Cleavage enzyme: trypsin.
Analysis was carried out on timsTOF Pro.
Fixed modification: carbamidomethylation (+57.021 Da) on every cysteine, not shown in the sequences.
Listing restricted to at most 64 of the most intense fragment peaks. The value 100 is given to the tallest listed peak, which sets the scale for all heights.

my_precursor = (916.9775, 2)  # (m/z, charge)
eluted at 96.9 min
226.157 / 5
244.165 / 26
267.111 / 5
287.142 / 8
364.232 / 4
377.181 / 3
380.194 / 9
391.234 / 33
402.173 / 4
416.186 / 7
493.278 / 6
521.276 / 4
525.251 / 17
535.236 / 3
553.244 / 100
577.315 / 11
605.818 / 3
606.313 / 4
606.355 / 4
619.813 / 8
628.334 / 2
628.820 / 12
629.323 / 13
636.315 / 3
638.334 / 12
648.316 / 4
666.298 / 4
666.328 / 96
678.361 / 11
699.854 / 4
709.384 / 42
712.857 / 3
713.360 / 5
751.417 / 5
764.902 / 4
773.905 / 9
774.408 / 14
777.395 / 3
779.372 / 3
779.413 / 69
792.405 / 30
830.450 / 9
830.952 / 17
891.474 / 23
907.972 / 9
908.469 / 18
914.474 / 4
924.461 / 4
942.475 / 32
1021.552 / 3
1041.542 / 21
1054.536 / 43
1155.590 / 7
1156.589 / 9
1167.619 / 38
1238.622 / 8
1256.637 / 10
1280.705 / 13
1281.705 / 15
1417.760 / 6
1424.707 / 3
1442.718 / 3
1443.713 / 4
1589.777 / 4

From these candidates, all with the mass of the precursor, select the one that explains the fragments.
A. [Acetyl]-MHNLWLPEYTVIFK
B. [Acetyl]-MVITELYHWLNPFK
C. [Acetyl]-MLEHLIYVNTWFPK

Result: C, [Acetyl]-MLEHLIYVNTWFPK. Count the b and y ions that match: 1 for A, 3 for B and 26 for C.

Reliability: near certain, 99%
Labelled peaks: 244.165 y2; 391.234 y3; 577.315 y4; 678.361 y5; 792.405 y6; 891.474 y7; 1054.536 y8; 1167.619 y9; 1280.705 y10; 1417.760 y11; 709.384 y11 2+; 773.905 y12 2+; 830.450 y13 2+; 287.142 b2; 416.186 b3; 553.244 b4; 666.328 b5; 779.413 b6; 942.475 b7; 1041.542 b8; 521.276 b8 2+; 1155.590 b9; 1256.637 b10; 628.820 b10 2+; 1442.718 b11; 1589.777 b12; 226.157 y2-H2O; 764.902 y12-H2O 2+; 535.236 b4-H2O; 648.316 b5-H2O; 924.461 b7-H2O; 1238.622 b10-H2O; 619.813 b10-H2O 2+; 1424.707 b11-H2O; 712.857 b11-H2O 2+; 525.251 a4; 638.334 a5; 751.417 a6; 907.972 parent-H2O 2+; 908.469 parent-NH3 2+; 267.111 int(EH); 364.232 int(HLI); 377.181 int(YVN); 380.194 int(LEH); 493.278 int(LEHL); 629.323 b10 2+ M+1; 713.360 b11-H2O 2+ M+1; 774.408 y12 2+ M+1; 830.952 y13 2+ M+1; 1156.589 b9 M+1; 1281.705 y10 M+1; 1443.713 b11 M+1